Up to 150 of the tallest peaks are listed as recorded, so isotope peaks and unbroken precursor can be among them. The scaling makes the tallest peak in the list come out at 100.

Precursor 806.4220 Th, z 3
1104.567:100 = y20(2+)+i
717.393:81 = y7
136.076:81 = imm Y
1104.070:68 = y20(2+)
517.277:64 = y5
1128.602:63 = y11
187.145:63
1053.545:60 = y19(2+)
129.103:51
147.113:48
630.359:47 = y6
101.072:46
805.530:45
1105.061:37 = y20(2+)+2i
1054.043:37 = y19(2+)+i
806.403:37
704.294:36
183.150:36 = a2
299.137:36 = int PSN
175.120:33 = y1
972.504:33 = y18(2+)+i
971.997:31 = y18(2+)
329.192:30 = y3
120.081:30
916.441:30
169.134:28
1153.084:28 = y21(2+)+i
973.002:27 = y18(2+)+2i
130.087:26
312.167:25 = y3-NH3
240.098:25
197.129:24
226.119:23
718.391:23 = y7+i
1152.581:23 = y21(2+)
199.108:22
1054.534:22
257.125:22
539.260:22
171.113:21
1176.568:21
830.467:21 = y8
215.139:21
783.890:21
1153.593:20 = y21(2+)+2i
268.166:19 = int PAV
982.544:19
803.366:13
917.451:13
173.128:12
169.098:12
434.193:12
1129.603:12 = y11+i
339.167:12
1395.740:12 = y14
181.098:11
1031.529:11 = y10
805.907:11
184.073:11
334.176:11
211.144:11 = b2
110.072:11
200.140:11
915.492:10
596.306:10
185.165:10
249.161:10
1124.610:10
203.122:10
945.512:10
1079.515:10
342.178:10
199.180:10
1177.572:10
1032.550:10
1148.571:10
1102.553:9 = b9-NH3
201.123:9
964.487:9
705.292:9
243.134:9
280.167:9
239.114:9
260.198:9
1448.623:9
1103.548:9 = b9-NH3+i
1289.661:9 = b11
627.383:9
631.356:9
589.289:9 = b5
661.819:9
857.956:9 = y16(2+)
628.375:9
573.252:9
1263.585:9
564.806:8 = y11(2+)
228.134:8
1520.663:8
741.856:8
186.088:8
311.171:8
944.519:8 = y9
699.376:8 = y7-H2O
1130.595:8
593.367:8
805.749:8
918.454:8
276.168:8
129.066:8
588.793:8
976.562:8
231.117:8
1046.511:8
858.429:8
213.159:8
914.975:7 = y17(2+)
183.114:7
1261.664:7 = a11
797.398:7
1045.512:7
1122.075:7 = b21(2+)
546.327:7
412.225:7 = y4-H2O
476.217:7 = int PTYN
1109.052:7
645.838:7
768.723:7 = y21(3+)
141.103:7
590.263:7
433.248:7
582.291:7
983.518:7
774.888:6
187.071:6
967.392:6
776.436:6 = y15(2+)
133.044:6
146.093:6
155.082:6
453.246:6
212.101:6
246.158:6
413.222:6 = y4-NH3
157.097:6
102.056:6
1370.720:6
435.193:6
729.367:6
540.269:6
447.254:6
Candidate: LPTYNNYRPAVPSNLSISTPGR (confidence 0.99)
Mods: none; Precursor error: -2.4 ppm; Matched intensity: 46%; Protein: HSF-type DNA-binding domain-containing protein (hsf-2, Q7RV23); Species: Neurospora crassa; Neutral mass: 2416.244 Da; Order not fixed by the main ion series: P9-V11, S18-T19, P20-G21

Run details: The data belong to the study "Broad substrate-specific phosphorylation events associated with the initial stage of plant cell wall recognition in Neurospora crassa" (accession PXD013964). The sample derives from Neurospora crassa. Conditions of this sample: strain: FGSC 2489; genotype: wild type; medium: Vogel's salts, pre-grown on 2% sucrose; treatment: D-xylose; dose: 2 mM; time: 2 minute. Proteins were digested with trypsin. Instrument for these spectra: Q Exactive.